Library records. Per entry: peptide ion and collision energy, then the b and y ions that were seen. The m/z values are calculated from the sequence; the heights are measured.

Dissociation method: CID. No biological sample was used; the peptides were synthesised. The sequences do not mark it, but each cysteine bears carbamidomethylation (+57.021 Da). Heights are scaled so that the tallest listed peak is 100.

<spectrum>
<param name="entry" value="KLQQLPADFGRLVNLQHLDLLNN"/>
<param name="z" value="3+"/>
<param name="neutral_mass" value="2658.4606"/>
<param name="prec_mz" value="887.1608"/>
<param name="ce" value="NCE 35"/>
<Mz>360.1878 370.2449 390.2423 419.7245 473.2718 498.3035 521.2900 549.8007 588.2988 597.3173 611.3875 684.3933 701.3828 703.3936 708.4403 779.4774 781.4441 838.4418 847.4910 894.5043 911.5203 966.5003 976.5211 980.0498 1025.0475 1036.5918 1041.5728 1079.5844 1081.5895 1094.1053 1098.5942 1150.6473 1193.6273 1209.6481 1254.6953 1264.2108 1266.1901 1292.6957 1367.7794 1405.7798 1561.8809 1580.8907 1618.9023 1693.9749</Mz>
<intensity>9 16 2 1 10 9 4 4 11 6 31 19 25 13 9 17 15 69 32 48 83 25 7 90 100 37 15 23 29 34 8 86 31 43 9 14 46 3 2 2 1 1 1 1</intensity>
<assignment>"y3" "b3" "b7++" "y7++" "y4" "b4" "b9++" "b10++" "y5" "y10++" "b5" "b12++" "y6" "y12++" "b6" "b7" "y13++" "y7" "b15++" "b8" "b16++" "y8" "y17++" "b17++" "y18++" "b18++" "b9" "y9" "y19++" "b19++" "b10" "b20++" "y10" "y21++" "b11" "b22++" "y22++" "y11" "b12" "y12" "y13" "b14" "y14" "b15"</assignment>
</spectrum>

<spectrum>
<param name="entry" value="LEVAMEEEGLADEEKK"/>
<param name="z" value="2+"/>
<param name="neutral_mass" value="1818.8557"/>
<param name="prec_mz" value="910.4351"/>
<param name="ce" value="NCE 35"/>
<Mz>275.2078 342.2024 404.2504 413.2395 445.2349 509.7562 533.2930 544.2800 574.2775 638.7988 648.3199 673.3225 719.3570 739.8376 789.3718 802.3651 832.4411 837.3824 889.4625 931.4077 988.4292 1018.5051 1101.5133 1147.5477 1172.5504 1276.5903 1287.5773 1407.6309 1416.6199 1478.6680 1545.6625 1577.7363 1673.7574</Mz>
<intensity>7 7 3 8 7 2 29 5 4 2 21 10 35 29 100 9 17 5 65 11 10 37 15 43 10 43 18 31 5 21 10 7 3</intensity>
<assignment>"y2" "b3" "y3" "b4" "y8++" "y9++" "y4" "b5" "y10++" "y11++" "y5" "b6" "y6" "y13++" "y14++" "b7" "y7" "b15++" "y8" "b8" "b9" "y9" "b10" "y10" "b11" "y11" "b12" "y12" "b13" "y13" "b14" "y14" "b15"</assignment>
</spectrum>

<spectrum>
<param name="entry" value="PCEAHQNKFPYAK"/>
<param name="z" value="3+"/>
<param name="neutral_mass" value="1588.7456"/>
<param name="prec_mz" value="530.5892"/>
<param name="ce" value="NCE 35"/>
<Mz>191.1103 218.1499 239.6366 258.0907 298.1183 313.1708 362.1476 377.2183 381.2133 387.1333 419.1690 434.2398 458.1704 478.2660 483.2165 498.2691 556.7507 595.2293 602.3171 605.2771 625.3344 666.8384 686.8088 722.3273 723.2879 746.8537 753.4294 837.3308 867.4723 965.4258 995.5309 1112.4941 1132.5898</Mz>
<intensity>1 6 1 15 4 7 15 2 4 12 13 4 9 30 23 29 18 31 29 3 27 40 22 48 15 100 11 8 14 2 3 2 1</intensity>
<assignment>"y3++" "y2" "y4++" "b2" "b5++" "y5++" "b6++" "y6++" "y3" "b3" "b7++" "y7++" "b4" "y4" "b8++" "y8++" "b9++" "b5" "y10++" "b10++" "y5" "y11++" "b11++" "b12++" "b6" "y12++" "y6" "b7" "y7" "b8" "y8" "b9" "y9"</assignment>
</spectrum>

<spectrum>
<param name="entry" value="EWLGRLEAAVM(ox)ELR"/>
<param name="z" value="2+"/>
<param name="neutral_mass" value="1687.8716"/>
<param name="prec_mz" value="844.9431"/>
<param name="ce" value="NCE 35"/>
<Mz>288.2030 316.1292 403.2155 417.2456 429.2133 478.2534 486.2347 524.2788 563.3062 564.2810 602.3293 630.8401 636.8239 642.3358 663.3494 687.3821 701.3452 734.3865 755.4199 780.4218 805.4236 884.4625 934.4662 955.4996 1026.5367 1047.5503 1125.6051 1203.6514 1260.6729 1272.6405 1373.7570 1401.6831 1514.7672 1559.8363</Mz>
<intensity>11 2 7 4 5 2 2 4 4 11 8 8 3 10 11 11 12 10 17 100 59 31 9 4 8 19 11 3 3 6 2 13 17 2</intensity>
<assignment>"y2" "b2" "y7++" "y3" "b3" "b8++" "b4" "y9++" "b10++" "y4" "y10++" "y11++" "b11++" "b5" "y5" "y12++" "b12++" "y6" "b6" "y13++" "y7" "b7" "y8" "b8" "b9" "y9" "b10" "y10" "y11" "b11" "y12" "b12" "b13" "y13"</assignment>
</spectrum>

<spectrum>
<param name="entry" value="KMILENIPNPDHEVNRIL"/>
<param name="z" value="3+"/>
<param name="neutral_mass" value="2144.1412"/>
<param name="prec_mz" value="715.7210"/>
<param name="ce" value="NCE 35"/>
<Mz>245.1860 258.1686 260.1427 308.1804 365.2018 372.2242 373.2268 401.2871 440.7536 470.2702 486.3109 498.2671 515.3300 527.2917 546.7935 614.3984 615.3535 633.3315 652.3413 701.8610 708.8834 729.3964 743.4410 765.9048 766.3823 815.9165 830.4261 842.4804 880.4999 886.9681 939.5332 943.5101 950.9885 995.5269 1007.5306 1009.0304 1053.5762 1092.5796 1150.6289 1206.6226 1265.6559 1303.6753 1416.7594 1531.7573 1659.8448</Mz>
<intensity>4 2 3 1 1 2 8 3 37 15 13 3 15 5 39 33 23 7 96 15 7 6 29 23 27 8 45 31 27 75 6 100 19 5 33 77 19 18 1 2 14 26 1 1 1</intensity>
<assignment>"y2" "y4++" "b2" "b5++" "b6++" "y6++" "b3" "y3" "y7++" "b8++" "b4" "y8++" "y4" "b9++" "y9++" "y5" "b5" "b11++" "y11++" "b12++" "y12++" "b6" "y6" "y13++" "b13++" "b14++" "y14++" "b7" "y7" "y15++" "b8" "y16++" "b16++" "y8" "b17++" "y17++" "b9" "y9" "b10" "y10" "b11" "y11" "y12" "b13" "y14"</assignment>
</spectrum>

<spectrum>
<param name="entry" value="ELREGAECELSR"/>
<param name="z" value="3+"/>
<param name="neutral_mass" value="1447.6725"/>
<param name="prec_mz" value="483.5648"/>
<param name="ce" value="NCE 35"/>
<Mz>175.1190 188.1212 200.1212 243.1339 252.6425 262.1510 293.1532 332.6578 375.2350 393.1931 397.1791 399.2350 432.6976 461.2084 473.2084 504.2776 525.7297 537.7297 585.2991 594.2717 603.7802 637.7877 656.3362 660.3223 664.3083 785.3788 793.3509 945.4095 1074.4520</Mz>
<intensity>13 1 1 4 5 68 1 95 100 43 33 4 7 4 22 100 3 17 40 13 19 4 11 2 91 9 10 1 1</intensity>
<assignment>"y1" "y3++" "b3++" "b2" "y4++" "y2" "b5++" "y5++" "y3" "b7++" "y6++" "b3" "y7++" "y8++" "b8++" "y4" "y9++" "b9++" "b5" "b10++" "y10++" "b11++" "b6" "y11++" "y5" "b7" "y6" "b8" "b9"</assignment>
</spectrum>

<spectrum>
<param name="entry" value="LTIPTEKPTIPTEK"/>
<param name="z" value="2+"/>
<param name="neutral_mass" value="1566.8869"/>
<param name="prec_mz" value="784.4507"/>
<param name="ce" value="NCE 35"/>
<Mz>276.1554 328.2231 377.2031 392.2342 393.2238 425.2758 457.2713 474.2558 491.2844 521.7926 526.3235 547.8264 572.3164 587.3399 596.3528 620.8428 646.8766 655.3661 677.3848 688.3876 711.3979 727.9087 785.4404 880.5139 913.5353 981.5615 1042.5779 1094.6456 1143.6256 1191.6984 1240.6783 1292.7460 1353.7625 1421.7886 1454.8101</Mz>
<intensity>2 7 3 1 1 1 6 51 1 1 1 1 3 3 1 100 1 5 37 2 1 5 1 4 20 1 5 39 5 1 48 1 2 3 1</intensity>
<assignment>"y2" "b3" "y3" "b7++" "y7++" "b4" "y8++" "y4" "b9++" "y9++" "b5" "b10++" "y10++" "y5" "b11++" "y11++" "b12++" "b6" "y12++" "y6" "b13++" "y13++" "y7" "b8" "y8" "b9" "y9" "b10" "y10" "b11" "y11" "b12" "y12" "b13" "y13"</assignment>
</spectrum>

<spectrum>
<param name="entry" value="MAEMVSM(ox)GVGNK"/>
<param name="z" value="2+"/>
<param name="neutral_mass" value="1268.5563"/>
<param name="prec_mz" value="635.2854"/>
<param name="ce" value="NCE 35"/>
<Mz>203.0849 261.1557 311.1549 318.1772 332.1275 354.6709 404.2051 417.2456 463.1679 469.7253 474.2671 534.2466 562.2364 569.7652 621.3025 649.2684 708.3345 796.3038 807.4029 853.3253 938.4434 952.3937 1009.4152 1067.4860 1123.4580 1138.5231</Mz>
<intensity>5 7 1 30 25 1 1 4 18 2 19 30 43 4 15 3 100 10 48 4 29 41 10 15 9 3</intensity>
<assignment>"b2" "y2" "y6++" "y3" "b3" "y7++" "y8++" "y4" "b4" "y9++" "y5" "y10++" "b5" "y11++" "y6" "b6" "y7" "b7" "y8" "b8" "y9" "b9" "b10" "y10" "b11" "y11"</assignment>
</spectrum>

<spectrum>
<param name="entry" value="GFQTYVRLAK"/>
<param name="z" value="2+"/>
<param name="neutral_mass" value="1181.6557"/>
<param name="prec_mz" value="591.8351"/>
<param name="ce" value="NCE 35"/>
<Mz>205.0972 218.1499 331.2340 333.1557 375.2371 425.7609 426.7218 434.2034 483.2638 487.3351 489.7902 518.7823 563.3244 586.4035 597.2667 696.3351 749.4669 850.5145 852.4363 965.5203 978.5731 1036.5575</Mz>
<intensity>10 6 7 11 3 4 6 18 6 38 85 7 11 51 3 3 66 100 24 26 19 80</intensity>
<assignment>"b2" "y2" "y3" "b3" "y6++" "y7++" "b7++" "b4" "b8++" "y4" "y8++" "b9++" "y9++" "y5" "b5" "b6" "y6" "y7" "b7" "b8" "y8" "b9"</assignment>
</spectrum>

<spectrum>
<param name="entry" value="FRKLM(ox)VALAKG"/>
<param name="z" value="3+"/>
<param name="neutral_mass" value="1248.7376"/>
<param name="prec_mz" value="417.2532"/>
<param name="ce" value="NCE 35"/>
<Mz>138.0893 152.5920 204.1343 216.6395 230.1499 273.1815 275.1714 279.6841 304.1768 346.6992 353.2018 388.2554 396.2335 409.7439 431.7520 432.2718 459.2926 488.2940 523.8126 545.3558 551.8419 558.3610 587.8601 692.3912 705.3964 791.4597 818.4804 862.4968 975.5808 1046.6179</Mz>
<intensity>1 1 4 1 1 2 3 1 2 1 1 11 100 1 18 18 13 22 41 3 1 11 4 2 1 2 1 4 1 1</intensity>
<assignment>"y3++" "b2++" "y2" "b3++" "y5++" "b4++" "y3" "y6++" "b2" "b5++" "y7++" "y4" "b6++" "y8++" "b7++" "b3" "y5" "b8++" "b9++" "b4" "y10++" "y6" "b10++" "b5" "y7" "b6" "y8" "b7" "b8" "b9"</assignment>
</spectrum>

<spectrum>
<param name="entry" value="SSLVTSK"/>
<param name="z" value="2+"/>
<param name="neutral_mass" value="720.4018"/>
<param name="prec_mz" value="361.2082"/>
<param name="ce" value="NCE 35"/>
<Mz>147.1128 175.0713 234.1448 274.1761 288.1554 317.6921 335.1925 387.2238 434.2609 488.2715 547.3450 575.3035 634.3770</Mz>
<intensity>21 38 4 8 10 4 24 9 49 2 100 2 6</intensity>
<assignment>"y1" "b2" "y2" "y5++" "b3" "y6++" "y3" "b4" "y4" "b5" "y5" "b6" "y6"</assignment>
</spectrum>

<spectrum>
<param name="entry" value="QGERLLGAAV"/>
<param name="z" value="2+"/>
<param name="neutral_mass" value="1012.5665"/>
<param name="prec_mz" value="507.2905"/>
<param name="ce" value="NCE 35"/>
<Mz>186.0873 189.1234 260.1605 292.6612 315.1299 317.1819 349.2032 350.2292 413.2325 414.7505 430.2660 443.2613 448.7511 471.2310 543.3501 584.3151 697.3992 699.4512 754.4206 825.4577 828.4938 885.5153 896.4948</Mz>
<intensity>1 20 2 1 2 12 1 1 35 1 6 1 100 2 2 6 26 5 5 33 2 1 9</intensity>
<assignment>"b2" "y2" "y3" "b5++" "b3" "y4" "b6++" "y7++" "b8++" "y8++" "y5" "y9++" "b9++" "b4" "y6" "b5" "b6" "y7" "b7" "b8" "y8" "y9" "b9"</assignment>
</spectrum>

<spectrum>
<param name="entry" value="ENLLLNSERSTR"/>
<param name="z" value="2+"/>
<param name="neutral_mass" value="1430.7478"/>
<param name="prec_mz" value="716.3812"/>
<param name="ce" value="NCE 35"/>
<Mz>244.0928 276.1666 357.1768 363.1987 368.1908 425.2123 470.2609 481.7543 519.2997 535.2855 538.2964 583.3450 594.8384 629.3253 648.3423 651.8599 697.3879 735.3744 784.4199 849.4173 913.4625 962.5014 1069.5636 1075.5854 1156.5957 1188.6696 1257.6433 1302.7124</Mz>
<intensity>11 3 20 17 1 10 8 5 26 1 11 4 12 1 3 100 4 4 1 9 5 7 10 3 3 1 18 1</intensity>
<assignment>"b2" "y2" "b3" "y3" "y6++" "y7++" "b4" "y8++" "y4" "b9++" "y9++" "b5" "y10++" "b11++" "y5" "y11++" "b6" "y6" "b7" "y7" "b8" "y8" "b9" "y9" "b10" "y10" "b11" "y11"</assignment>
</spectrum>